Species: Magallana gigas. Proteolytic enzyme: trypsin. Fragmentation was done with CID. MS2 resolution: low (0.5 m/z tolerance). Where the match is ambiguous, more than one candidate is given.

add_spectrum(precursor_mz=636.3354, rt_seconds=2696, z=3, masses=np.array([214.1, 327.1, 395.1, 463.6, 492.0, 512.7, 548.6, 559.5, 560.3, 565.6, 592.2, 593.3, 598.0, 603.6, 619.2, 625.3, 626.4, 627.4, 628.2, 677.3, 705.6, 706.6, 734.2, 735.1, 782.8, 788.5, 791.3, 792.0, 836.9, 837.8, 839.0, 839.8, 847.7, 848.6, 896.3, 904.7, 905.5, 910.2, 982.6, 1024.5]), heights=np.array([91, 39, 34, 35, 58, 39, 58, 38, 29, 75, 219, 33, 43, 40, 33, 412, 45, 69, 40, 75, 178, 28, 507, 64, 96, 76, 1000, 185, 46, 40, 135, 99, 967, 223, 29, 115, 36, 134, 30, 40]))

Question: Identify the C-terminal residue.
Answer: Arginine (R)

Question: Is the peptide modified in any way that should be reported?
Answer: None to report.

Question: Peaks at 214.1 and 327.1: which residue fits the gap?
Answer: Observed difference: 113.0. Matching residue: leucine or isoleucine (L/I). Residue mass: 113.1.

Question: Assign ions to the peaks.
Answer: [(214.1, "b2+"), (327.1, "b3+"), (548.6, "y11++"), (592.2, "y12++"), (677.3, "y14++"), (705.6, "y15++"), (734.2, "y16++"), (782.8, "y17-NH3++"), (788.5, "y8+"), (791.3, "y17++"), (847.7, "y18++"), (904.7, "y19++")]

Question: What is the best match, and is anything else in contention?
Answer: VNINGGAVSIGHPIGMSGAR
Est. probability: 99%

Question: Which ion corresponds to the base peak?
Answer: The ion at m/z 791.3 is y17++, corresponding to the last 17 residues (NGGAVSIGHPIGMSGAR), charge 2+.